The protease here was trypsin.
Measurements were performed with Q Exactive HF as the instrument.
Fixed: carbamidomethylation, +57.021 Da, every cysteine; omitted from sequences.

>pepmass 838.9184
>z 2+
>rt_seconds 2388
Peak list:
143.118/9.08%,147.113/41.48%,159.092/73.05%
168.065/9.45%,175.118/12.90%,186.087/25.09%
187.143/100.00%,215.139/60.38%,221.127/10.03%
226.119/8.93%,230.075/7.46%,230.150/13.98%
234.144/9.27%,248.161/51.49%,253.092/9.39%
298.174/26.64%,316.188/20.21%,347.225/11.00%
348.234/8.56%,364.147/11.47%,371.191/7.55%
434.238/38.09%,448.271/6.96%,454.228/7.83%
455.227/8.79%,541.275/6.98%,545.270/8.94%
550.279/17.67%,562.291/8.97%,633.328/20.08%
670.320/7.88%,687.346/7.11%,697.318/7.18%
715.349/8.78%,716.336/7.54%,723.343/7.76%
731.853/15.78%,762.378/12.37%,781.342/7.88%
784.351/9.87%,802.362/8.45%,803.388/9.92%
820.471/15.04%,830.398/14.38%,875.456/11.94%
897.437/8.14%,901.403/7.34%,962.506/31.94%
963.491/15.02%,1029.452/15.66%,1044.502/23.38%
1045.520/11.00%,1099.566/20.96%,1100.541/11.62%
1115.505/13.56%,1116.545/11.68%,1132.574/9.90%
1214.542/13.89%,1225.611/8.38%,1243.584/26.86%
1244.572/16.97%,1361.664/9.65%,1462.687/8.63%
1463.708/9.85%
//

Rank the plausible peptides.
1) TLTFDHSLEAQWTK - almost certain

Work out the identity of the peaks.
187.14: a2
159.09: imm. W
215.14: b2
248.16: y2
147.11: y1
434.24: y3
962.51: y8
1243.58: b11
298.17: b3-H2O
1044.50: b9
1099.57: y9
316.19: b3
633.33: y5
550.28: y9²⁺
731.85: y12²⁺
830.40: p-NH3²⁺
230.15: y2-H2O
762.38: y6
875.46: y7
784.35: b7-H2O
1361.66: y11
253.09: internal-DH
562.29: y4
545.27: y4-NH3
715.35: b6
1462.69: y12
802.36: b7
897.44: b8-H2O
723.34: y12-NH3²⁺
697.32: b6-H2O
687.35: a6
541.28: y9-H2O²⁺

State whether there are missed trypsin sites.
Zero.